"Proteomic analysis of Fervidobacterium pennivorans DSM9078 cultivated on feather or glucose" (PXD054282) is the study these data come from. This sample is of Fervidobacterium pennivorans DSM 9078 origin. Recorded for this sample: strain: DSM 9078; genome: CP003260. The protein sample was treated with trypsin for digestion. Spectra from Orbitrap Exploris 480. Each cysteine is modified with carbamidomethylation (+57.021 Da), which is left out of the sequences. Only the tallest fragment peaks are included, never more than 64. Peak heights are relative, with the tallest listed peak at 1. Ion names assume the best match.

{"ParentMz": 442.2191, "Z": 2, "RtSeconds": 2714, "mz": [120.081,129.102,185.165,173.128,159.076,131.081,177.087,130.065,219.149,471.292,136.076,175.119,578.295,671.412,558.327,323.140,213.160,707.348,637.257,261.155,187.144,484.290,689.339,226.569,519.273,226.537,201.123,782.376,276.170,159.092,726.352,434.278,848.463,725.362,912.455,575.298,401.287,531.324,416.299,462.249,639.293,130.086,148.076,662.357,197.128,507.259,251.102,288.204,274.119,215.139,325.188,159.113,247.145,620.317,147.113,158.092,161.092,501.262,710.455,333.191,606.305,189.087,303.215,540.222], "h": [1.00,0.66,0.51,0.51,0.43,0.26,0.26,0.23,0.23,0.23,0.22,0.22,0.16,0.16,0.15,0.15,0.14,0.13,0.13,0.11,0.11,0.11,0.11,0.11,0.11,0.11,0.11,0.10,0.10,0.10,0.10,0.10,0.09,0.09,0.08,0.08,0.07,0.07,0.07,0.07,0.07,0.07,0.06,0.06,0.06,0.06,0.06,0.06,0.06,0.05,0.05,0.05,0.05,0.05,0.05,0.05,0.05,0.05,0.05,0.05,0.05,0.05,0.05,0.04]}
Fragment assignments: 120.08 = imm F, 131.08 = a2, 159.08 = b2, 159.09 = imm W, 177.09 = y2, 333.19 = int. GFK, 462.25 = int. FKW, 519.27 = int. GFKW, 578.30 = y5, 620.32 = b5, 689.34 = b6-H2O, 707.35 = b6, 725.36 = y6, 782.38 = y7
Possible identities:
1. TGFKWSTG | confident
Molecular formula: C41H58N10O12
Calculated mass: 882.4236 Da
Backbone bonds with an ion: 5 of 7
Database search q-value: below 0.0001
Taxon: Fervidobacterium pennivorans
Specificity: one end was not made by the enzyme
Stretches of unproven order: K4-W5, T7-G8